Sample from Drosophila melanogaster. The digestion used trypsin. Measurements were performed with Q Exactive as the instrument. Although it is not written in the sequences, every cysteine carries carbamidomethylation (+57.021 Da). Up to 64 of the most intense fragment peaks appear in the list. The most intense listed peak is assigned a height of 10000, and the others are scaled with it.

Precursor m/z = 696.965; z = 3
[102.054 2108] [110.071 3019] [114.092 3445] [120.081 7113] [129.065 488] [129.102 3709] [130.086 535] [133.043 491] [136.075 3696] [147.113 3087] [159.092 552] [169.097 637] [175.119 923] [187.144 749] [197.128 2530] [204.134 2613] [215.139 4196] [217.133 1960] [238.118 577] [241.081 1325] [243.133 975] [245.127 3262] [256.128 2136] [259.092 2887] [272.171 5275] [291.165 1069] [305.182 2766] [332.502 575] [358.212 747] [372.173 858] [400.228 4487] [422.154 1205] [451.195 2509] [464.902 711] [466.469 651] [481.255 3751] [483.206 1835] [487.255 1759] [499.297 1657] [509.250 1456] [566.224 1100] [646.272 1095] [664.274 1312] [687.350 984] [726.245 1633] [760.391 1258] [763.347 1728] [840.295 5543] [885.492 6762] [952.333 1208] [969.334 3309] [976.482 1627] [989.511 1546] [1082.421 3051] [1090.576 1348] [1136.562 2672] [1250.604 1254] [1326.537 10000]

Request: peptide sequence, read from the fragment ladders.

The precursor sits at m/z 696.965 with charge 3+, so the neutral mass is 2087.873 Da.

y ions read from the C-terminal end; the starting point is water plus a proton (19.018):
y1 147.113: +128.095 = K
y2 204.134: +57.021 = G
y3 291.165: +87.031 = S
y4 451.195: +160.030 = C(+57.02)
y5 566.224: +115.029 = D
y6 726.245: +160.021 = C(+57.02)
y7 840.295: +114.050 = N
y8 969.334: +129.039 = E
y9 1082.421: +113.087 = L/I
y11 1326.537: +244.116 = a gap consistent with F + P, or L/I + M
End of the y ladder to MH+: 762.34 = a gap (residues unknown)

The b series goes from the N-terminus, and its starting value is a proton (1.007):
b2 243.133: +242.126 = a gap consistent with E + L/I, or K + N
b3 372.173: +129.040 = E
b5 664.274: +292.101 = a gap consistent with E + Y
b6 763.347: +99.073 = V

These steps get as far as <gap 242.126>E<gap 292.101>V<gap 244.116>LENCDCSGK, leaving the gaps open. Any L could be I.

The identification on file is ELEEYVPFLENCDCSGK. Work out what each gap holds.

EL accounts for the 242.126 gap (calc. 242.127).
EY accounts for the 292.101 gap (calc. 292.106).
PF accounts for the 244.116 gap (calc. 244.121).
Total: 2087.882 Da calculated, 2087.873 Da from the precursor.

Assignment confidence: 0.99
Annotated peaks: [(147.113, "y_1+"), (204.134, "y_2+"), (291.165, "y_3+"), (451.195, "y_4+"), (566.224, "y_5+"), (726.245, "y_6+"), (840.295, "y_7+"), (969.334, "y_8+"), (1082.421, "y_9+"), (1326.537, "y_11+"), (243.133, "b_2+"), (372.173, "b_3+"), (664.274, "b_5+"), (763.347, "b_6+"), (129.102, "y_1-H2O+"), (130.086, "y_1-NH3+"), (483.206, "b_4-H2O+"), (646.272, "b_5-H2O+"), (102.054, "a_1+"), (215.139, "a_2+"), (197.128, "internal VP"), (217.133, "internal PF-CO"), (241.081, "internal EE-H2O"), (245.127, "internal PF"), (259.092, "internal EE"), (358.212, "internal PFL"), (422.154, "internal EEY"), (487.255, "internal PFLE"), (120.081, "Imm-F"), (133.043, "Imm-C(cam)"), (136.075, "Imm-Y")]